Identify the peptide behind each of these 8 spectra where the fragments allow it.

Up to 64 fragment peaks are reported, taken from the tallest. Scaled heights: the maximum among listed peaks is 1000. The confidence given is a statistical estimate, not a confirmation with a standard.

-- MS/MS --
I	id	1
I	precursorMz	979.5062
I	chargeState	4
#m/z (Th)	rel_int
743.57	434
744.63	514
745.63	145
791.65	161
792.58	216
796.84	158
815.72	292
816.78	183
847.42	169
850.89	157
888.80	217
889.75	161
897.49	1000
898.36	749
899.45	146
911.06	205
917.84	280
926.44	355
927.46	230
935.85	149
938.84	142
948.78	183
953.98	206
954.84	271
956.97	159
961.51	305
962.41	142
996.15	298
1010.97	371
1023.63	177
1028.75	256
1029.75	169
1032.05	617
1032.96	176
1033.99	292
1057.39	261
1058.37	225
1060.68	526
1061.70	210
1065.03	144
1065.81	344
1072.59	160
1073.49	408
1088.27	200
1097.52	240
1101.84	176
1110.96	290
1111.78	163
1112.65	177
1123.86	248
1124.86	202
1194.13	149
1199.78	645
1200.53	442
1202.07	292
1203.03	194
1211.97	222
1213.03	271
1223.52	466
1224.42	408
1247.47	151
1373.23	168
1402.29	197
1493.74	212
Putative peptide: TPGHPENFETPGVEVTTGPLGQGVGNAVGLALAEANLAAR as its M+3 isotope (prob. 0.30); or RRDPILVDVRPTAVSEADIAASSHGPELDGENALSTR (prob. 0.15); or TPGHPEN(deam)FETPGVEVTTGPLGQGVGNAVGLALAEANLAAR as its M+2 isotope (prob. 0.10)
Peak annotations (first sequence): y7 at 744.63; y7 13C at 745.63; y8 at 815.72; y8 13C at 816.78; b17^2+ at 897.49; y22^2+ at 1032.05; y24^2+ at 1110.96; b22^2+ at 1123.86; b24^2+ or y26-18^2+ at 1202.07

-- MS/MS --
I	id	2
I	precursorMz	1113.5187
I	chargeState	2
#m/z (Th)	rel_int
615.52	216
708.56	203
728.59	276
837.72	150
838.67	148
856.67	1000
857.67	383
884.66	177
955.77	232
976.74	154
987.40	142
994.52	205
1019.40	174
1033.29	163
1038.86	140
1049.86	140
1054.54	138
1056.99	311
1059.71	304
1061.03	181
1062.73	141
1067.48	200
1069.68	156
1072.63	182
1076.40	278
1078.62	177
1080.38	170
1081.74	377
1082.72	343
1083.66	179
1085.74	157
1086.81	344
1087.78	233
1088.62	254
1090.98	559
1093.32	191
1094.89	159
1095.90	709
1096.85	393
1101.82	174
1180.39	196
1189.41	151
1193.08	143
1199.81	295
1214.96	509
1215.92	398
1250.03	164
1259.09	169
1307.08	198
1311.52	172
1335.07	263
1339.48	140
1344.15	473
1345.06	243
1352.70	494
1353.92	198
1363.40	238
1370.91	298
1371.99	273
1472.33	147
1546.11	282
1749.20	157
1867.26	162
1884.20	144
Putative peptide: AMMISDAM(diox)ETGTVQINSAPAR (prob. 0.15); or AMM(diox)ISDAMETGTVQINSAPAR (prob. 0.10); or AM(diox)MISDAMETGTVQINSAPAR (prob. 0.10)
Peak annotations (first sequence): y6 at 615.52; y7 at 728.59; y8 at 856.67; y8 13C at 857.67; y9 at 955.77; b9-18 at 994.52; y10-18 at 1038.86; y10 at 1056.99; y12 at 1214.96; y12 13C at 1215.92; y13 at 1344.15; y13 13C at 1345.06; b13-18 at 1352.70; b13 at 1370.91; b13 13C at 1371.99; b18 at 1884.20

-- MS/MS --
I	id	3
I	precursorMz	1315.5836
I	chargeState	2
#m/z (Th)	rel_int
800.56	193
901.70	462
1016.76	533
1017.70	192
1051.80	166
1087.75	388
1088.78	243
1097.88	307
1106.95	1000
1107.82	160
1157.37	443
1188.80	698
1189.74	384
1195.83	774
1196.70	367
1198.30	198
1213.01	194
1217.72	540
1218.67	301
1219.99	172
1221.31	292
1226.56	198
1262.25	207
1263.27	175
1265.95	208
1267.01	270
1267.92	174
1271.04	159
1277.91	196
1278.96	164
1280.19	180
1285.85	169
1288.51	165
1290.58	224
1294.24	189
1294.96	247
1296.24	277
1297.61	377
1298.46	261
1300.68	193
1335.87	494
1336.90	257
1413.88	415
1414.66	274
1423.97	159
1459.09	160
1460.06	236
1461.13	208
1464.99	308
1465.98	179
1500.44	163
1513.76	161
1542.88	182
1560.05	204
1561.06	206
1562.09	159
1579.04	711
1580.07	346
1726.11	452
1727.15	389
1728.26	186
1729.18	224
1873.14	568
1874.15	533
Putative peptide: GMQTPLEFFNEFTADTGNTSYMK as its M+1 isotope (prob. 0.99)
Modifications: none; Theoretical neutral mass: 2628.1512 Da
Peak annotations: y7 at 800.56; y8 at 901.70; y9 at 1016.76; y9 13C at 1017.70; b9 at 1051.80; y10 at 1087.75; y10 13C at 1088.78; y19^2+ at 1106.95; y20^2+ at 1157.37; y11 at 1188.80; y11 13C at 1189.74; y21^2+ at 1221.31; b11-17 or y22-18^2+ at 1277.91; b11 at 1294.96; y12 at 1335.87; y12 13C at 1336.90; b12-18 at 1423.97; y13 at 1464.99; y13 13C at 1465.98; b13 at 1542.88; y14 at 1579.04; y14 13C at 1580.07; y15 at 1726.11; y15 13C at 1727.15; b15 at 1729.18; y16 at 1873.14; y16 13C at 1874.15

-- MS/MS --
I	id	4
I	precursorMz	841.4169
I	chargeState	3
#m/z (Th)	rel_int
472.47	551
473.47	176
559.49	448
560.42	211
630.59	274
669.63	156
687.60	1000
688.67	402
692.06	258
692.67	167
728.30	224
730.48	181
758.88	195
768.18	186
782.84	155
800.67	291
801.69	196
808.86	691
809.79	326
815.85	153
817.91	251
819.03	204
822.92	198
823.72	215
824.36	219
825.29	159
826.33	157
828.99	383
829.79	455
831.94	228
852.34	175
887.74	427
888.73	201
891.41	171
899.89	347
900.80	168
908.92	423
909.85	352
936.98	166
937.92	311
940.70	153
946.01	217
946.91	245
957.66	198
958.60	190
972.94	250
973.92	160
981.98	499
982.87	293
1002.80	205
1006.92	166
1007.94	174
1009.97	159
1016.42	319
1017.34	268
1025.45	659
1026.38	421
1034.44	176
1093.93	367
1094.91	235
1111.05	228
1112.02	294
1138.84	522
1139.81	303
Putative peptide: GGSWNNGNGLSFGGAGTVSLGASPSIR as its M+2 isotope (prob. 0.60); or GGSWNN(deam)GNGLSFGGAGTVSLGASPSIR as its M+1 isotope (prob. 0.10); or GGSWNNGN(deam)GLSFGGAGTVSLGASPSIR as its M+1 isotope (prob. 0.10); or GGSWN(deam)NGNGLSFGGAGTVSLGASPSIR as its M+1 isotope (prob. 0.05)
Peak annotations (first sequence): y4 at 472.47; y4 13C at 473.47; y5 at 559.49; y5 13C at 560.42; y6 at 630.59; y7 at 687.60; y7 13C at 688.67; b17^2+ at 768.18; y17^2+ at 782.84; y8 at 800.67; y9 at 887.74; y9 13C at 888.73; b10 at 957.66; b23^2+ at 1025.45

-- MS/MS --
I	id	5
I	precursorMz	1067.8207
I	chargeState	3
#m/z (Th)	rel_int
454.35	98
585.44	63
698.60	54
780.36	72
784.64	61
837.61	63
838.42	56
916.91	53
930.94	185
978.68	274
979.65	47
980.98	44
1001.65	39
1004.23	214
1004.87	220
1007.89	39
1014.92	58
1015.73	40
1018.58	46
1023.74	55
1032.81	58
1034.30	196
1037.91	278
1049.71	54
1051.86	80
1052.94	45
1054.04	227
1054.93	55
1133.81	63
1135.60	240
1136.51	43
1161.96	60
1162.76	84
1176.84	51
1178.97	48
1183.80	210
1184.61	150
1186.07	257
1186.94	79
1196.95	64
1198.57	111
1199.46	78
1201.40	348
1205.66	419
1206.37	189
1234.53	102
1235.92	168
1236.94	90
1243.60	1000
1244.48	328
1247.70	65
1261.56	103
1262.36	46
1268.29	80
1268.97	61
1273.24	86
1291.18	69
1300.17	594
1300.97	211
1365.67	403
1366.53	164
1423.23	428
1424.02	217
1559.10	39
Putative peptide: unidentified

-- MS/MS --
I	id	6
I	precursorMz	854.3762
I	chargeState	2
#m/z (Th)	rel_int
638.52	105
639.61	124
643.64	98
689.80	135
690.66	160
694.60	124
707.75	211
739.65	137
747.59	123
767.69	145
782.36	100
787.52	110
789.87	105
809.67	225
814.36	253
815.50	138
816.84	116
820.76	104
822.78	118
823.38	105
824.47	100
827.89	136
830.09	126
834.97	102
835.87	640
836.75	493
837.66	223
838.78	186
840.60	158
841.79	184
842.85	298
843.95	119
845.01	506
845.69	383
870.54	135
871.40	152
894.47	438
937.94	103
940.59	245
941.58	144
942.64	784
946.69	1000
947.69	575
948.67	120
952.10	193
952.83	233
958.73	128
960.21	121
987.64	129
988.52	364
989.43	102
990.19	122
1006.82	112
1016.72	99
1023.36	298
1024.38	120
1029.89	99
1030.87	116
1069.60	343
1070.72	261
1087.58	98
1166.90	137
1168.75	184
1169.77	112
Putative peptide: VDNPIVEMDGDEM(ox)AR as its M+1 isotope (prob. 0.35); or VDNPIVEM(ox)DGDEMAR as its M+1 isotope (prob. 0.10)
Peak annotations (first sequence): b6 at 638.52; y6 at 694.60; b7 at 767.69; parent-18^2+ at 845.01; y8 at 940.59; y8 13C at 941.58; y9 at 1069.60

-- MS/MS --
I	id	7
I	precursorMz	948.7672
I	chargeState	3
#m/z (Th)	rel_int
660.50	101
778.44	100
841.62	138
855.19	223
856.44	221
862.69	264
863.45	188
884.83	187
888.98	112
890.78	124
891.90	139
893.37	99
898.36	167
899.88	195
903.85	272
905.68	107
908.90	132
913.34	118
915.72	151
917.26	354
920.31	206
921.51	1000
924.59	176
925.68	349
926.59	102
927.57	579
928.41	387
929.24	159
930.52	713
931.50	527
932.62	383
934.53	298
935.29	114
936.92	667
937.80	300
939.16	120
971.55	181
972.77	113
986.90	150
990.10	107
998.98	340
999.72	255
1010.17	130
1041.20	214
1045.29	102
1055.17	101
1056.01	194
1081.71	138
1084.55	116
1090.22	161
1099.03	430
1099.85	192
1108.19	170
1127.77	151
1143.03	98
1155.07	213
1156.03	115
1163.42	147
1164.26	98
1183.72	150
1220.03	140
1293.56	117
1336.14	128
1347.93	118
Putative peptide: EEM(ox)IESIHESSHATN(deam)TQQDSIGVER (prob. 0.30); or EEM(ox)IESIHESSHATNTQ(deam)QDSIGVER (prob. 0.20)
Peak annotations (first sequence): y6 at 660.50; y17^2+ at 930.52; b17^2+ at 971.55; y18^2+ at 998.98; y20^2+ at 1099.03; y22^2+ at 1220.03; y23^2+ at 1293.56

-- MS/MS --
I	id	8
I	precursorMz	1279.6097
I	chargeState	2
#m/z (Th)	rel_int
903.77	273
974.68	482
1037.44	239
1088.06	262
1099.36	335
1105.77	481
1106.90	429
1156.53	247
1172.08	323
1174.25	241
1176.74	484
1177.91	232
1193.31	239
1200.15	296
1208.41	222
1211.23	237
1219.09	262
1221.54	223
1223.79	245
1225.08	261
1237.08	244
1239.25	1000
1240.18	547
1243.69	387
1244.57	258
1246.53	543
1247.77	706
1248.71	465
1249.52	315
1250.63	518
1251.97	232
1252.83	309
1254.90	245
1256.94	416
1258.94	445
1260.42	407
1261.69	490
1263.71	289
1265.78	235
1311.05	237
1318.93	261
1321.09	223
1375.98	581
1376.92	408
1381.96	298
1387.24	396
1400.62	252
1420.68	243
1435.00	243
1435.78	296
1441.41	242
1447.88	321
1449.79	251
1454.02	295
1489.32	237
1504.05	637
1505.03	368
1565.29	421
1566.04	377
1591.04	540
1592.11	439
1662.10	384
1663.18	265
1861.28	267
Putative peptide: M(ox)VVSTYQAASGAGAAAMAELEQQTR as its M+1 isotope (prob. 0.99)
Modifications: oxidation on M1; Theoretical neutral mass: 2556.1948 Da
Peak annotations: y7 at 903.77; y8 at 974.68; y9 at 1105.77; y23^2+ at 1156.53; y10 at 1176.74; y10 13C at 1177.91; y11 at 1247.77; y11 13C at 1248.71; b14 at 1311.05; y12 at 1318.93; y13 at 1375.98; y13 13C at 1376.92; b15 at 1381.96; b16-18 at 1435.00; b16-17 at 1435.78; y15 at 1504.05; y15 13C at 1505.03; y16 at 1591.04; y16 13C at 1592.11; y17 at 1662.10; y17 13C at 1663.18; y19 at 1861.28

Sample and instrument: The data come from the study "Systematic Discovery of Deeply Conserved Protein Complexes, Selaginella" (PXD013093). Sample origin: Selaginella moellendorffii. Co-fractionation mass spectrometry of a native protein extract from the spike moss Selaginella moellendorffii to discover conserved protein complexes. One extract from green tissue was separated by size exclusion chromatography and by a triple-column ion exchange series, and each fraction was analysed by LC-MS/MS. Peptides were produced with trypsin as the protease. Analysis was carried out on Orbitrap Fusion Lumos. Expect fragment mass errors of up to 0.5 m/z.